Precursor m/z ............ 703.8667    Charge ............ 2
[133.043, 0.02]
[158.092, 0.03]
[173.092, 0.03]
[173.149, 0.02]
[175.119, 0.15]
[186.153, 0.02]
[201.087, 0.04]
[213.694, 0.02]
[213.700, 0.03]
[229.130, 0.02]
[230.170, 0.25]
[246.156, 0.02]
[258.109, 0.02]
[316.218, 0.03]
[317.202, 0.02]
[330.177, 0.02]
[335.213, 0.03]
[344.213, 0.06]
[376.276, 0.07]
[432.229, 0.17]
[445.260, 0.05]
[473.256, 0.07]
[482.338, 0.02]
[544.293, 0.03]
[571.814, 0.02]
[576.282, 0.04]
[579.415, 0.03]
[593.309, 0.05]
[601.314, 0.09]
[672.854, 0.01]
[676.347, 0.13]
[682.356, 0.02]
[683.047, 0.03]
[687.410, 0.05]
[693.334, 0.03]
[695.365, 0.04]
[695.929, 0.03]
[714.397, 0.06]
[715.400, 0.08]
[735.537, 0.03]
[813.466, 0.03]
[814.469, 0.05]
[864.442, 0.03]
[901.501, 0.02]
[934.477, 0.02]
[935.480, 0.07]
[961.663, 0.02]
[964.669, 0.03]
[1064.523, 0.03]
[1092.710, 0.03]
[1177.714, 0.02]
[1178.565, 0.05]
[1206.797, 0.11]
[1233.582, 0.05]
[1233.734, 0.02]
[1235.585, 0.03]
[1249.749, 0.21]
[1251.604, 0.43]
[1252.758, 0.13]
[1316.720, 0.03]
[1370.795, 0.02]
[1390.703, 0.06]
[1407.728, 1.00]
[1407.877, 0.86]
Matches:
1. (tmt)-NEAGIVSC(cam)TAR | 99%
Modified residues: a TMT 6/10/11-plex tag on the N-terminus and carbamidomethylation on C8
Theoretical neutral mass: 1405.7187 Da
Error: +0.1 ppm
Peak assignments: imm C(cam) 133.043, y1-17 158.092, y1 175.119, y2-17 229.130, tag ion 230.170, y2 246.156, a1 316.218, y3-17 330.177, b1 344.213, a2 445.260, b2 473.256, b3 544.293, b4 601.314, y6 693.334, b5 714.397, b6 813.466, y9 934.477

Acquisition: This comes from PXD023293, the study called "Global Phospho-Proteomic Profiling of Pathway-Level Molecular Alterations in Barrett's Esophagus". Derived from Homo sapiens. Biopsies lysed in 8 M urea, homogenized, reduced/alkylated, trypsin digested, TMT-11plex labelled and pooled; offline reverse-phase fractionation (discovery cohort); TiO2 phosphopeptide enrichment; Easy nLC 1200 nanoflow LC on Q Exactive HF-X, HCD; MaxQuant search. Sample conditions: material: esophageal biopsy; multiplexed: Barrett's esophagus, paired adjacent normal and non-Barrett's control biopsies. Digestion of the proteins employed trypsin. MS/MS acquired on Q Exactive HF-X. Charge deconvolution was applied to those fragments whose charge was readable.